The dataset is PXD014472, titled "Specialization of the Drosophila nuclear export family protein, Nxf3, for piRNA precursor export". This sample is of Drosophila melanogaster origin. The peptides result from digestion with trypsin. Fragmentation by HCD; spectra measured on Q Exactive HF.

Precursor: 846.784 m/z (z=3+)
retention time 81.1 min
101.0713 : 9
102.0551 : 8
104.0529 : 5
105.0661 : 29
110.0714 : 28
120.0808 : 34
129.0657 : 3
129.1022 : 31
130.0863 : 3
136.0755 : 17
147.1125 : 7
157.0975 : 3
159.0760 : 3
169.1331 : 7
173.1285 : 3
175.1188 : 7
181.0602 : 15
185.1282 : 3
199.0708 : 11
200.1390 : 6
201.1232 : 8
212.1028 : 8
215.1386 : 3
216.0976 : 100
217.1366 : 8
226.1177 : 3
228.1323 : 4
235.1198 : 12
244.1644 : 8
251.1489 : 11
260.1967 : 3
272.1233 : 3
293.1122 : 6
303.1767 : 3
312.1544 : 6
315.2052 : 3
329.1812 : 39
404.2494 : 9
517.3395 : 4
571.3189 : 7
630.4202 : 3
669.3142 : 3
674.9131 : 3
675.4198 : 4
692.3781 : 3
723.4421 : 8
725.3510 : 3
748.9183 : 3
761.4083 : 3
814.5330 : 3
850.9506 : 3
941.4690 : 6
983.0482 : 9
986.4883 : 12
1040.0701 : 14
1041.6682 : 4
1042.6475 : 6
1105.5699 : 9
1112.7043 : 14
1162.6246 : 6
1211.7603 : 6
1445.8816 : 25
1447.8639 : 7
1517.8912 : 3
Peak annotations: {"147.1125": "y1 +K", "260.1967": "y2 +L", "404.2494": "y4 +SG", "517.3395": "y5 +I", "630.4202": "y6 +L", "814.5330": "y8 +AL", "1041.6682": "y11 +GAV", "1112.7043": "y12 +A", "1211.7603": "y13 +V", "674.9131": "y14++ +H", "1445.8816": "y15 +P", "723.4421": "y15++", "1040.0701": "y22++", "1105.5699": "y23++ +M", "216.0976": "b2 +SQ", "329.1812": "b3 +L", "129.1022": "y1-H2O", "130.0863": "y1-NH3", "199.0708": "b2-NH3", "312.1544": "b3-NH3", "129.0657": "internal AG", "159.0760": "internal GT", "173.1285": "internal IS-CO", "185.1282": "internal AL", "201.1232": "internal IS", "228.1323": "internal VAG", "235.1198": "internal PH", "101.0713": "immonium Q", "104.0529": "immonium M", "110.0714": "immonium H", "675.4198": "y14++ M+1"}
Ranking:
  SQLMN[Deamidated]GTSMAAPHVAGAVALLISGLK | 40%
Neutral mass: 2537.330 Da